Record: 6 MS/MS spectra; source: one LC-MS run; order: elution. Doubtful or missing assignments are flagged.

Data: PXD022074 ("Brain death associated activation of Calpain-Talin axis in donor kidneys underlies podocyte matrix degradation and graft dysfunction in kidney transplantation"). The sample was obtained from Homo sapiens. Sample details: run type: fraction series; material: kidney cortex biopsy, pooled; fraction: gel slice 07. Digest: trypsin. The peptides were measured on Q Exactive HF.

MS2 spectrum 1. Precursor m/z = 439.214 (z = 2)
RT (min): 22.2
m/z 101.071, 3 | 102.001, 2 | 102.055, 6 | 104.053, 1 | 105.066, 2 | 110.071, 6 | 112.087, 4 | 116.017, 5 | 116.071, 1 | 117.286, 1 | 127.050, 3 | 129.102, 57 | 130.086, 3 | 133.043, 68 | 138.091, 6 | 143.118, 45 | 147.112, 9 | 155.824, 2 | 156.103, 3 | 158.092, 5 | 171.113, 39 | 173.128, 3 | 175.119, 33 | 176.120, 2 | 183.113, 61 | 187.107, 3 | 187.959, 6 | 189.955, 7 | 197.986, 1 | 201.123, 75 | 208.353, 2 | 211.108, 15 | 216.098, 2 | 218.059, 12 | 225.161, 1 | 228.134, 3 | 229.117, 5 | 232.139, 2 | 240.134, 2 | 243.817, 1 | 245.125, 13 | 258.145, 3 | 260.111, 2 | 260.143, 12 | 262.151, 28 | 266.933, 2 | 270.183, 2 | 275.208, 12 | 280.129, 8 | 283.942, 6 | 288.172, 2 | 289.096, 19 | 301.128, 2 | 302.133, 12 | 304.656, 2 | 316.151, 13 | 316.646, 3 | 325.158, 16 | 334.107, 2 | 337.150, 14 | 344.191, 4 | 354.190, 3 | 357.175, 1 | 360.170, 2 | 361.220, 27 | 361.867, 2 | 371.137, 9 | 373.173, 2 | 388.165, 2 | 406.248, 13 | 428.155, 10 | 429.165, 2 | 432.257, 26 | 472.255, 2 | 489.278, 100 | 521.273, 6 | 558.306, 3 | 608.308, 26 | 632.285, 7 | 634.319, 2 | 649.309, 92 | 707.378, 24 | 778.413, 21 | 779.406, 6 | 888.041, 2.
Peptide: EVC[Carbamidomethyl]GAVSR
Confidence: 99%
Close rivals: -
Theoretical neutral mass: 876.4124 Da; Backbone bonds with an ion: 6 of 7; Source protein: Hexokinase HKDC1 (HKDC1, Q2TB90); Precursor neutral mass: 876.413 Da; Stretches of unproven order: E1-V2
Marked peaks: a1 102.055, imm. R-NH3 112.087, imm. C(cam) 133.043, y1-NH3 158.092, y1 175.119, y1 13C 176.120, internal VS 187.107, a2 201.123, b2-H2O 211.108, internal C[Carbamidomethyl]G 218.059, internal GAV 228.134, b2 229.117, internal AVS-H2O 240.134, y2-NH3 245.125, internal AVS 258.145, y2 262.151, internal C[Carbamidomethyl]GA 289.096, y6-H2O++ 316.151, y6-NH3++ 316.646, y6++ 325.158, y3-NH3 344.191, y3 361.220, b3-H2O 371.137, internal VC[Carbamidomethyl]GA 388.165, b4-H2O 428.155, y4 432.257, y5-NH3 472.255, y5 489.278, y6-NH3 632.285, y6 649.309
Likely also present: VAVSDMKK (2+), giving y1 147.112, b2 171.113, b3 270.183, y2 275.208, y3 406.248, y4 521.273, y5 608.308, y6 707.378, y7 778.413

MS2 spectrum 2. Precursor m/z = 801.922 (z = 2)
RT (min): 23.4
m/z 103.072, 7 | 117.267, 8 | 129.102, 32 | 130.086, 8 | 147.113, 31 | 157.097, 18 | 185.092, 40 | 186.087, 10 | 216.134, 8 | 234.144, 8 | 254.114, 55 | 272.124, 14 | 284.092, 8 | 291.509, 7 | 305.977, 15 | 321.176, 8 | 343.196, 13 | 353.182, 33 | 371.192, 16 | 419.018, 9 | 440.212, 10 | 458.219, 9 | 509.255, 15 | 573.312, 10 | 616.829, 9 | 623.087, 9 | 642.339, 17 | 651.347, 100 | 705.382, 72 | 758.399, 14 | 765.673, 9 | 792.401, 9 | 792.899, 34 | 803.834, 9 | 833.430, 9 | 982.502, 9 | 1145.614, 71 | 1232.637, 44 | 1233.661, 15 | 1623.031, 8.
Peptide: SPSVSPSKQPVSTSSK
Confidence: 99%
Close rivals: -
Theoretical neutral mass: 1601.8261 Da; Backbone bonds with an ion: 11 of 15; Source protein: Syndetin (VPS50, Q96JG6); Precursor neutral mass: 1601.829 Da; Stretches of unproven order: P6-K8, P10-V11, S12-T13
Marked peaks: y1-H2O 129.102, y1-NH3 130.086, y1 147.113, a2 157.097, b2 185.092, y2-H2O 216.134, y2 234.144, b3-H2O 254.114, b3 272.124, y3 321.176, a4 343.196, b4-H2O 353.182, b4 371.192, b5-H2O 440.212, b5 458.219, y5 509.255, y11++ 573.312, y12++ 616.829, y7 705.382, y15++ 758.399, y8 833.430, y11 1145.614, y12 1232.637

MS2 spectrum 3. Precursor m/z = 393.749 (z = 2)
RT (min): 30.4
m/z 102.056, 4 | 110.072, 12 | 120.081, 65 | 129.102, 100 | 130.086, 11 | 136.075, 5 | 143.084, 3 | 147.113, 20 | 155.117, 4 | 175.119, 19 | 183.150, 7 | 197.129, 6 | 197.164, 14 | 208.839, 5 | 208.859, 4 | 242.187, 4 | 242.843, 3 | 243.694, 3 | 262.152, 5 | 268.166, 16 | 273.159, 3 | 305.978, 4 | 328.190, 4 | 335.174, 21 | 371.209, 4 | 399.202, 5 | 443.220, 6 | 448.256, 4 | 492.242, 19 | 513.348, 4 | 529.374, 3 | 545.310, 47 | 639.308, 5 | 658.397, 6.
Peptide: KLPIGMK
Confidence: 99%
Close rivals: -
Theoretical neutral mass: 785.4833 Da; Backbone bonds with an ion: 5 of 6; Source protein: AP-3 complex subunit beta-1 (AP3B1, O00203); Precursor neutral mass: 785.483 Da; Stretches of unproven order: G5-M6
Marked peaks: y1-H2O 129.102, y1-NH3 130.086, y1 147.113, b2 242.187, internal PIG 268.166, y5++ 273.159, y3 335.174, y4 448.256, y5 545.310, y6 658.397

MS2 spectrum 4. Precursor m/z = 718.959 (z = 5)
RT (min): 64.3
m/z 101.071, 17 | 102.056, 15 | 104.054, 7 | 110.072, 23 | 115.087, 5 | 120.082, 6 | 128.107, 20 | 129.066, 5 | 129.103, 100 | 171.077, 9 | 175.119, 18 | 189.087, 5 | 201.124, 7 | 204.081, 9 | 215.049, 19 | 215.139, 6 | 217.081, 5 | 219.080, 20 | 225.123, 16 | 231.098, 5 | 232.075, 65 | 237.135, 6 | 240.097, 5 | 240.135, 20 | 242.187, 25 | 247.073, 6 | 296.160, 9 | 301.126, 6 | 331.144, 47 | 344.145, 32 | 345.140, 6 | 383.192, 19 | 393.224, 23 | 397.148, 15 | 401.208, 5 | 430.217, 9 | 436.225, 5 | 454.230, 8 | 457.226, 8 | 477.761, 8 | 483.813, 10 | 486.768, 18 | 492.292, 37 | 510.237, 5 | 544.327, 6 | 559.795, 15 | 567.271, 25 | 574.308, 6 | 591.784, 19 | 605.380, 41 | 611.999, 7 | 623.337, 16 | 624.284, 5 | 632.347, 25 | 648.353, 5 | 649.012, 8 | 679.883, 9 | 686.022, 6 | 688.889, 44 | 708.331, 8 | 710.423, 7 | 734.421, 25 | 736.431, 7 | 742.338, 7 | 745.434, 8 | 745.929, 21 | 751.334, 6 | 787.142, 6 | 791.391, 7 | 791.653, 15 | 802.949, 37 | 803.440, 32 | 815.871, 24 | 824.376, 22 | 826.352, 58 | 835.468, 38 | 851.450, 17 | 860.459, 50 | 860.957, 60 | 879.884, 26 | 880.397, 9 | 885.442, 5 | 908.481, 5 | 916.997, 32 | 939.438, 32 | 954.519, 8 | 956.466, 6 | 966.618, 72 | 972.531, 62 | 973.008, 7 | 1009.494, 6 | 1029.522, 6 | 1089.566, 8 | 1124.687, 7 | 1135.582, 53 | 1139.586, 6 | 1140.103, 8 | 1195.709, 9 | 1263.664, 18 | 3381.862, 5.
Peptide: AC[Carbamidomethyl]VVHGSDLKDMTSEQLDDILKYHTEIVFAR
Confidence: 99%
Close rivals: -
Theoretical neutral mass: 3589.7545 Da; Backbone bonds with an ion: 25 of 30; Source protein: Sodium/potassium-transporting ATPase subunit alpha-1 (ATP1A1, P05023); Precursor neutral mass: 3589.759 Da; Stretches of unproven order: A1-C2, S7-D8, K10-D11, T13-S14, F29-A30
Marked peaks: imm. Q 101.071, imm. E 102.056, imm. M 104.054, imm. H 110.072, imm. F 120.082, internal TS-H2O 171.077, y1 175.119, internal TS 189.087, a2 204.081, internal SE 217.081, internal DM-CO 219.080, internal TE 231.098, b2 232.075, internal VH 237.135, internal LK 242.187, internal DM 247.073, b3 331.144, internal LDD 344.145, internal SEQ 345.140, y3 393.224, internal HGSD 397.148, b4 430.217, internal LDDI 457.226, y8-H2O++ 477.761, y8++ 486.768, y4 492.292, y9-NH3++ 559.795, b5 567.271, b11++ 591.784, y5 605.380, y10-H2O++ 623.337, b6 624.284, y10++ 632.347, y11-H2O++ 679.883, y11++ 688.889, y6 734.421, y12-H2O++ 736.431, b14-H2O++ 742.338, y12++ 745.434, b14++ 751.334, y13++ 802.949, b15++ 815.871, b8 826.352, y7 835.468, y14-H2O++ 851.450, y14++ 860.459, y14++ 13C 860.957, b16++ 879.884, y15-NH3++ 908.481, y15++ 916.997, b9 939.438, y8-H2O 954.519, y8 972.531, y9 1135.582, y19++ 1139.586

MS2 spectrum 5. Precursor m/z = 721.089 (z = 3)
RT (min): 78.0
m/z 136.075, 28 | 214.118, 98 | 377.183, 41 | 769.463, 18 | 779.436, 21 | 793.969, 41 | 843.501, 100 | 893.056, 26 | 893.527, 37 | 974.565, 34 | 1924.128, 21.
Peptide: VNYVVQEAIVVIRDIFRK
Confidence: 60%
Close rivals: -
Precursor neutral mass: 2160.245 Da
Marked peaks: imm. Y 136.075, b2 214.118, b3 377.183, y13++ 793.969, y14++ 843.501, y15++ 893.056, y16++ 974.565

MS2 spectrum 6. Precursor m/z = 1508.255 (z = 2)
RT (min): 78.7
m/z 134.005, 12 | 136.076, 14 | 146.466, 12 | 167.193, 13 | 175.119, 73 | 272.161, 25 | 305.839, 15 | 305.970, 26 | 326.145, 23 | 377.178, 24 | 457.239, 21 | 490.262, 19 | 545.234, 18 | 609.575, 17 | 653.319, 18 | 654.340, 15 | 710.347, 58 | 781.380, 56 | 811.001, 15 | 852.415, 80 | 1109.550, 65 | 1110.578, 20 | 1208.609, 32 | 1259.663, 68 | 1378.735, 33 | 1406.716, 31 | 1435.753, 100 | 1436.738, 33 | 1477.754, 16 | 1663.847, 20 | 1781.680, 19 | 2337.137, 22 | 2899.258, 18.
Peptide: GQSALVGSSYMSALEVGGLVGSIAAGYLSDR
Confidence: 90%
Close rivals: -
Theoretical neutral mass: 3014.5019 Da; Backbone bonds with an ion: 13 of 30; Source protein: Glucose-6-phosphate exchanger SLC37A4 (SLC37A4, O43826); Precursor neutral mass: 3014.495 Da; Stretches of unproven order: G1-L5, V6-L14, E15-V16, G18-L19, G21-I23, S29-D30
Marked peaks: imm. Y 136.076, y1 175.119, internal SAL 272.161, b4-H2O 326.145, y3 377.178, b5 457.239, y4 490.262, y5 653.319, y6 710.347, y7 781.380, y8 852.415, y11 1109.550, y12 1208.609, y14 1378.735, y29-H2O++ 1406.716, y15 1435.753, y17 1663.847